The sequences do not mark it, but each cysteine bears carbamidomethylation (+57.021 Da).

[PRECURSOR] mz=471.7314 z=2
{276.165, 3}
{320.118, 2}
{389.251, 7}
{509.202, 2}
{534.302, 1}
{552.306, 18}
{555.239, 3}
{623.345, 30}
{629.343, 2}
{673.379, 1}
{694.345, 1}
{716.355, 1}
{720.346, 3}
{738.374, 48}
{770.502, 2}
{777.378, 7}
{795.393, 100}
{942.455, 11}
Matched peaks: y2 (276.165), b3 (320.118), y3 (389.251), y4-H2O (534.302), y4 (552.306), y5 (623.345), y6 (738.374), y7-H2O (777.378), y7 (795.393), p (942.455)
Likeliest peptide: FGDAYLTR (firm, 99%)
Chemical formula: C43H63N11O13
Monoisotopic mass: 941.4607 Da
Precursor error: -13.2 ppm
From protein: Endocytosis protein 3 (PDIGIT_LOCUS7117, A0A9W4UGW1)
Protein positions: 257-264
Precursor neutral mass: 941.448 Da
Stretches of unproven order: T7-R8

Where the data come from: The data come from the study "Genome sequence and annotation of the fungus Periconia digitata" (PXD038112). Sample organism: Periconia digitata. The sample: strain: Y3 (CNCM I-4278); material: mycelium. Peptides were generated by digestion with trypsin. Acquisition instrument: timsTOF Pro.